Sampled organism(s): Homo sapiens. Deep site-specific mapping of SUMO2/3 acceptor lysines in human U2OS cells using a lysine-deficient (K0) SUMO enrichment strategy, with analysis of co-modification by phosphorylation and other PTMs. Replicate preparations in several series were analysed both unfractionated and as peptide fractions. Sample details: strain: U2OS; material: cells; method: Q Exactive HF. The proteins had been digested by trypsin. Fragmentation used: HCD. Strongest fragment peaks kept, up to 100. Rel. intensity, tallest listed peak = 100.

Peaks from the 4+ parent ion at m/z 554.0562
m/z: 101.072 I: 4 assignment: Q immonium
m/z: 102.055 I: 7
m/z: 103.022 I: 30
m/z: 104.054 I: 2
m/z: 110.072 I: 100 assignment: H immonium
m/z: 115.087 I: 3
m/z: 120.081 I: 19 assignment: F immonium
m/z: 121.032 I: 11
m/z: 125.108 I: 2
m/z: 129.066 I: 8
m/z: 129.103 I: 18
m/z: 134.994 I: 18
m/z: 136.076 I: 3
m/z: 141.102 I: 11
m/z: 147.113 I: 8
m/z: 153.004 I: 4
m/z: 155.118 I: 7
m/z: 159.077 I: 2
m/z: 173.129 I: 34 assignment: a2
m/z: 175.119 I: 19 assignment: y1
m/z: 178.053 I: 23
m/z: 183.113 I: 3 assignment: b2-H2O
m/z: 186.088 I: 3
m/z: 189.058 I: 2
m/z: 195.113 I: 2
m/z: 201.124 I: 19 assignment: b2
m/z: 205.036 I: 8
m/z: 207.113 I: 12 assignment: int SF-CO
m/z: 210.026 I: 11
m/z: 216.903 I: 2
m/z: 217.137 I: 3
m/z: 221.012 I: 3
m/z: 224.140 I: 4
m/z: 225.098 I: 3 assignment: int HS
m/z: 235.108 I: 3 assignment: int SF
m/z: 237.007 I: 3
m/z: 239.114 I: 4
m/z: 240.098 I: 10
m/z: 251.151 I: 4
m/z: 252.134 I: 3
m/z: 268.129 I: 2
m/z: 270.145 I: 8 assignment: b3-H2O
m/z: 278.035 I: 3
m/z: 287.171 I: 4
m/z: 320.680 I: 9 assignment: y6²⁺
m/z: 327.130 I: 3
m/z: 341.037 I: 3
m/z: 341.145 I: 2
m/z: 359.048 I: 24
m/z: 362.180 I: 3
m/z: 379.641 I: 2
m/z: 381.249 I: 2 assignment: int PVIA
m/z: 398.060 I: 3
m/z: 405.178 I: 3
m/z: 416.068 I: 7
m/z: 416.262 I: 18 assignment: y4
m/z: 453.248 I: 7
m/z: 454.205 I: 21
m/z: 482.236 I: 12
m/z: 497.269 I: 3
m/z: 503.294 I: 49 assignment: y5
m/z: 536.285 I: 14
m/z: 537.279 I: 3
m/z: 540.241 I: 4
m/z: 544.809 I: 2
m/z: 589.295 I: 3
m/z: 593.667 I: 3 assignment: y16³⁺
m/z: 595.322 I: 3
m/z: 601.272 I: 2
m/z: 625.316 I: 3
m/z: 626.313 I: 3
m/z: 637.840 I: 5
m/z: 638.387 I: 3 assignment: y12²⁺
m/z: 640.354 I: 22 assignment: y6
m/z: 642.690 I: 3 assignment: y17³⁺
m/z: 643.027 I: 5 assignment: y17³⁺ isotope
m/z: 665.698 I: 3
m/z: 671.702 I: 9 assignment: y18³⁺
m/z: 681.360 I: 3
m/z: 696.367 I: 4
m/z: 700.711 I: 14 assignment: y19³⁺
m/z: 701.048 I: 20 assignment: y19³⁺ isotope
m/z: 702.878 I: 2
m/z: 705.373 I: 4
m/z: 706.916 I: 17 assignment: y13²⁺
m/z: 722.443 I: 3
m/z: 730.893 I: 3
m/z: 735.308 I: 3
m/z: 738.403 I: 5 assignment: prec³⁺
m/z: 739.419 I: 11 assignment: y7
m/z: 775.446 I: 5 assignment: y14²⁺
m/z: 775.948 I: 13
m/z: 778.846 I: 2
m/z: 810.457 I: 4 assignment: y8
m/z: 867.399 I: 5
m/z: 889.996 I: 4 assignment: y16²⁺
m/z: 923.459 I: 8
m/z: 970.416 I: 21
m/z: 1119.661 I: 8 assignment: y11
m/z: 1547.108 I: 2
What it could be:
  LSSFTQHHRPVIAVHSGIAR | 99%
Precursor mass error: -0.9 ppm
Explained intensity: 50%
Bonds covered: 14 of 19
Protein's organism: Homo sapiens
Precursor neutral mass: 2212.196 Da
Order taken from the database: T5-Q6, P10-I12, G17-A19